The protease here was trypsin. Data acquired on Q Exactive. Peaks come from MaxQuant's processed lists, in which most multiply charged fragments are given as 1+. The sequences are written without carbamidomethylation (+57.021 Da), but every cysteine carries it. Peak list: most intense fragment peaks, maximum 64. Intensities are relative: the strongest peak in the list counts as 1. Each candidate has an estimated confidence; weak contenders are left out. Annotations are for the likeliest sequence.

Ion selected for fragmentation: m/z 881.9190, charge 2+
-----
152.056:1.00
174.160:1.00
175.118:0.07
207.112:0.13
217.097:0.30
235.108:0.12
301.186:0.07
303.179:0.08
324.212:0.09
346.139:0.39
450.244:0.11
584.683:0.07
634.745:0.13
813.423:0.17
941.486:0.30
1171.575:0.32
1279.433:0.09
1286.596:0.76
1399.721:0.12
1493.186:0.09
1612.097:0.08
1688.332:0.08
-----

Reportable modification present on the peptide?
The answer is no.

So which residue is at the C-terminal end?
Arginine, symbol R.

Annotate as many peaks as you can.
175.118 y1 +R; 303.179 y2 +Q; 450.244 y3 +F; 813.423 y6 +SYI; 941.486 y7 +Q; 1171.575 y9 +TE; 1286.596 y10 +D; 235.108 b2 +FS; 217.097 b2-18; 346.139 b3-18; 207.112 a2

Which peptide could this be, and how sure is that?
FSELDTEQSYIFQR - firm, 99%

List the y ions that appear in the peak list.
y1, y2, y3, y6, y7, y9 and y10.

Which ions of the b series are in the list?
b2.

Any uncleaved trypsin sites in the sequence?
There are none.

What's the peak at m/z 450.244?
m/z 450.244: y3, the last 3 residues (FQR), charge 1+.